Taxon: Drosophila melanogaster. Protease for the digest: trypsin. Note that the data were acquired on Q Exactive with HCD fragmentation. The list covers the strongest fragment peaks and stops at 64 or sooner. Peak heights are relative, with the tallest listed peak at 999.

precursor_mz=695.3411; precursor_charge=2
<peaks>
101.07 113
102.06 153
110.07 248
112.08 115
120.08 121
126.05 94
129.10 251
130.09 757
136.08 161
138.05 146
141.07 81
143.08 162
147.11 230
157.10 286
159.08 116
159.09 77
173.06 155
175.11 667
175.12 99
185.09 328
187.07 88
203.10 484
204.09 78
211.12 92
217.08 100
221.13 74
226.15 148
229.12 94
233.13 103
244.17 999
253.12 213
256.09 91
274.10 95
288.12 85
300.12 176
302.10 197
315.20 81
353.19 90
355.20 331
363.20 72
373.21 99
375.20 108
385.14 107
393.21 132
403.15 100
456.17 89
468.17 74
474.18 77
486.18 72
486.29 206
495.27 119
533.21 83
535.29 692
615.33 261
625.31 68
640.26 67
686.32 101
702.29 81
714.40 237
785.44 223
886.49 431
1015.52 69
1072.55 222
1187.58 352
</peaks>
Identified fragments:
| m/z | ion |
|---|---|
| 102.06 | immonium E |
| 129.10 | y1-18 |
| 130.09 | y1-17 |
| 147.11 | y1 |
| 159.08 | int(GE-28) |
| 173.06 | int(N(deam)G) |
| 175.11 | a2 |
| 185.09 | b2-18 |
| 187.07 | int(GE) |
| 203.10 | b2 |
| 217.08 | int(TN(deam)) |
| 226.15 | y2-18 |
| 229.12 | int(VE) |
| 244.17 | y2 |
| 256.09 | int(TN(deam)G-18) |
| 274.10 | int(TN(deam)G) |
| 288.12 | int(GET) |
| 300.12 | b3-18 |
| 302.10 | int(N(deam)GE) |
| 355.20 | y3-18 |
| 373.21 | y3 |
| 403.15 | int(TN(deam)GE) |
| 486.18 | b5-18 |
| 486.29 | y4 |
| 615.33 | y5 |
| 714.40 | y6 |
| 785.44 | y7 |
| 886.49 | y8 |
| 1015.52 | y9 |
| 1072.55 | y10 |
| 1187.58 | y11 |
Top candidate: TTN(deam)GETAVELEPK
Estimated probability: 99%
Runners-up: none close
Chemical formula: C58H96N14O25; Monoisotopic mass: 1388.6671 Da; Precursor error: +0.4 ppm; Bond coverage: 11 of 12; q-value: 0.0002